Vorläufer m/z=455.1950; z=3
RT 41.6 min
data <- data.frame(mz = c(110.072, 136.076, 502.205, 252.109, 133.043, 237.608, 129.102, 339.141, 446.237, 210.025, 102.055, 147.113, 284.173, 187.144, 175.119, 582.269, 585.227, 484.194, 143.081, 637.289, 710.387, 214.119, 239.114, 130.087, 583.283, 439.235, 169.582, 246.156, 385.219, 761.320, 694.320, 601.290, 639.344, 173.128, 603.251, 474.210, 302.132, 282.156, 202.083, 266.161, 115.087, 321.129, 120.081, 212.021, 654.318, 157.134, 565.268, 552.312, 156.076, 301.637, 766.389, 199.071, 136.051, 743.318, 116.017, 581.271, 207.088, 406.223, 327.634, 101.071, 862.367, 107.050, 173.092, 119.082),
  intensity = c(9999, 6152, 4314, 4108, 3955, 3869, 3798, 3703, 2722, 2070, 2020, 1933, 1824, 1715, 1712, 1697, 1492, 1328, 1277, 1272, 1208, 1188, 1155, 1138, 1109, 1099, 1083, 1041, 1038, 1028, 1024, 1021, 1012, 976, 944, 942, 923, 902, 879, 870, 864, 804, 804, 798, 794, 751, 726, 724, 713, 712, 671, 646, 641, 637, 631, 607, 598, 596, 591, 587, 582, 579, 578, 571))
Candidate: SNMDTEHDKMR
How sure: toss-up, 60%
Other possibilities: none close
Precursor neutral mass: 1362.563 Da
Assignments: 102.055 = E immonium, 110.072 = H immonium, 175.119 = y1+, 202.083 = b2+

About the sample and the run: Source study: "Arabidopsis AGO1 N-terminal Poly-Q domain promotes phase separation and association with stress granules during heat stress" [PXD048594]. Sample from Arabidopsis thaliana. Protein digestion was performed with trypsin. Which instrument? Q Exactive Plus.